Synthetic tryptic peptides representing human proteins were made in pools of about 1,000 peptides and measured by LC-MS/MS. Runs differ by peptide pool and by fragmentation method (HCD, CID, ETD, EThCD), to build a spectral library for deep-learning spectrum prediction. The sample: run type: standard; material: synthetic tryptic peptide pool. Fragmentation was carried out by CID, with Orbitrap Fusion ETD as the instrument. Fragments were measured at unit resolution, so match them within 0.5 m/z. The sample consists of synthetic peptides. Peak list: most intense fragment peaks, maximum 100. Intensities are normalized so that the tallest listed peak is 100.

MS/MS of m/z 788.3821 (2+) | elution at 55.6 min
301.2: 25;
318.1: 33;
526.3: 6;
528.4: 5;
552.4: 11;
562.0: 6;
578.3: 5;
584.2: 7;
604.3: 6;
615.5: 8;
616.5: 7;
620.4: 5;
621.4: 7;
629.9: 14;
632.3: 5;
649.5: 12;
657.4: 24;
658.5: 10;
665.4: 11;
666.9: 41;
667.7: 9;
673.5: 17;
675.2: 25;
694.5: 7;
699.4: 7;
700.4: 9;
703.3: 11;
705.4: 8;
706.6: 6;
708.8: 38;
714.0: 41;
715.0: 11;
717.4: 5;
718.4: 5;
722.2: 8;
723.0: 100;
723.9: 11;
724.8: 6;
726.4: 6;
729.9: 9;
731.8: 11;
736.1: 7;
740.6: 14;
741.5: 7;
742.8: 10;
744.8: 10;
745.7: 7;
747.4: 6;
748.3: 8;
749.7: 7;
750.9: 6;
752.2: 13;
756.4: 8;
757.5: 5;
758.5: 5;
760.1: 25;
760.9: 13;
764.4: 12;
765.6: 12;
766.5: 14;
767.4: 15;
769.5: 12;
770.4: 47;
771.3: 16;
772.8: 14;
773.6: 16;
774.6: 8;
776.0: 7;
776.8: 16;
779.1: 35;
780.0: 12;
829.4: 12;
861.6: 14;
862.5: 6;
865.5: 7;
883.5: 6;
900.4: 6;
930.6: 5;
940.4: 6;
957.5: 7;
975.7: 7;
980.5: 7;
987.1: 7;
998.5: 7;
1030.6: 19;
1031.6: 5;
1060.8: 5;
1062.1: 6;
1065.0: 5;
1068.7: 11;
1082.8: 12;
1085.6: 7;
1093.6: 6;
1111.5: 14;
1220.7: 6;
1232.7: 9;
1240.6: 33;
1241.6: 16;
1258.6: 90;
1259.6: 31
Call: EDVFQQNHLFWL
Match confidence: 99%
Modifications: none | Formula: C75H102N18O20 | Calculated mass: 1574.7518 Da | Precursor error: -1.4 ppm | Share of listed intensity explained: 31% | Bonds covered: 9 of 11 | Observed mass: 1574.750 Da | Termini: one end was not made by the enzyme
Annotation:
ion	m/z
y2	318.1
y4	578.3
b11^2	723.0
b6	747.4
precursor-18^2	779.1
y6	829.4
b7	861.6
b7 M+1	862.5
y7-17	940.4
y7	957.5
b8-18	980.5
b8	998.5
y8	1085.6
b9-18	1093.6
b9	1111.5
y9	1232.7
b10-18	1240.6
b10	1258.6
b10 M+1	1259.6